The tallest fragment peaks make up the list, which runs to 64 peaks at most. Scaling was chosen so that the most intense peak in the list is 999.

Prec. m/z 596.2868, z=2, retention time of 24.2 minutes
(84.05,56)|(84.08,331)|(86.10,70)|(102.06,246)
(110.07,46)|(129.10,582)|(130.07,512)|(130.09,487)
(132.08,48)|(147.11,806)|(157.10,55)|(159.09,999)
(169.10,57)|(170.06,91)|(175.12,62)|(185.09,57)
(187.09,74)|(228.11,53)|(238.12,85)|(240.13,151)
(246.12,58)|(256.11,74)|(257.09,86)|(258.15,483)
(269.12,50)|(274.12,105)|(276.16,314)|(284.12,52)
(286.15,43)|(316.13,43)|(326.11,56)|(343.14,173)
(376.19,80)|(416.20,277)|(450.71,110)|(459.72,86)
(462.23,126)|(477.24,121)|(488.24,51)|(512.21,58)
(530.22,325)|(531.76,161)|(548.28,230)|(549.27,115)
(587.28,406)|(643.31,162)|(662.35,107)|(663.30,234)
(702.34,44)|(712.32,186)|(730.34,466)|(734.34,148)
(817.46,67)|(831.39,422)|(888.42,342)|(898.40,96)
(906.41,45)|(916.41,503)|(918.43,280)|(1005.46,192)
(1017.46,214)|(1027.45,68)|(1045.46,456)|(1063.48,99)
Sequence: EREDLSWEK [99%]
PTMs: none; Precursor mass error: +1.9 ppm; Explained intensity: 68%; Bonds covered: 7 of 8; Protein's organism: Frankia alni; Measured neutral mass: 1190.559 Da; Stretches of unproven order: E3-D4
Fragment assignments: 84.05 -> imm(E-H2O), 84.08 -> imm(K-NH3), 86.10 -> imm(L/I), 102.06 -> a_1, 129.10 -> y_1-H2O, 130.09 -> y_1-NH3, 147.11 -> y_1, 159.09 -> imm(W), 246.12 -> int. SW-CO, 256.11 -> int. SW-H2O, 258.15 -> y_2-H2O, 269.12 -> b_2-NH3, 274.12 -> int. SW, 276.16 -> y_2, 286.15 -> b_2, 316.13 -> int. WE, 462.23 -> y_3, 512.21 -> b_4-H2O, 530.22 -> b_4, 531.76 -> y_8²⁺, 549.27 -> y_4, 587.28 -> p-H2O²⁺, 643.31 -> b_5, 662.35 -> y_5, 702.34 -> a_6, 712.32 -> b_6-H2O, 730.34 -> b_6, 888.42 -> a_7, 898.40 -> b_7-H2O, 906.41 -> y_7, 916.41 -> b_7, 1017.46 -> a_8, 1027.45 -> b_8-H2O, 1045.46 -> b_8

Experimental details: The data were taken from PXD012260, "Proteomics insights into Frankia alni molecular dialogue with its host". The sample analysed here came from Frankia alni ACN14a. Peptides were produced with trypsin as the protease. Instrument = Q Exactive.